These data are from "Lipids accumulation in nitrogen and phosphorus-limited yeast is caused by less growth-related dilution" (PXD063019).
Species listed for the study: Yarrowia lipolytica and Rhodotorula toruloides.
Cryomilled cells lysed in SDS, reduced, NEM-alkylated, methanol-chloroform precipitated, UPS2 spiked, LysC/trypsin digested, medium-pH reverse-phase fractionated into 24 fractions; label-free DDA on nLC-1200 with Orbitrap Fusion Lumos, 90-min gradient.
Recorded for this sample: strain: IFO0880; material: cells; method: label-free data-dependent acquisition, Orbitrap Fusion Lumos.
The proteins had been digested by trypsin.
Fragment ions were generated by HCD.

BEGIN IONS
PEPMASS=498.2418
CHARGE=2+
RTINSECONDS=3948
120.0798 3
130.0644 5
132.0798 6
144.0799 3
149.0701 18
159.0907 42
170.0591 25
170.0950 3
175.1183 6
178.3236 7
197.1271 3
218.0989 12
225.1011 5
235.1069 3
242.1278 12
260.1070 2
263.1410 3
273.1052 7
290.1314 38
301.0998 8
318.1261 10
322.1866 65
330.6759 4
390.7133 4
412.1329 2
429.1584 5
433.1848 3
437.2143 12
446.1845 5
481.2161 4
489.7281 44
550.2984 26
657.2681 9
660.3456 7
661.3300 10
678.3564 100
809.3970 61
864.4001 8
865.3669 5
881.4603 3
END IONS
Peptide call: WMQIDFR
Chance of being right: 99%
Mods: none | Molecular formula: C46H66N12O11S | Precursor mass error: -0.4 ppm | Intensity explained: 75% | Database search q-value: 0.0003
Labelled peaks: 175.1183 (y1) | 322.1866 (y2) | 437.2143 (y3) | 550.2984 (y4) | 678.3564 (y5) | 809.3970 (y6) | 318.1261 (b2) | 446.1845 (b3) | 660.3456 (y5-H2O) | 661.3300 (y5-NH3) | 330.6759 (y5-H2O++) | 429.1584 (b3-NH3) | 657.2681 (b5-NH3) | 290.1314 (a2) | 489.7281 (prec-NH3++) | 260.1070 (internal MQ) | 120.0798 (Imm-F) | 159.0907 (Imm-W)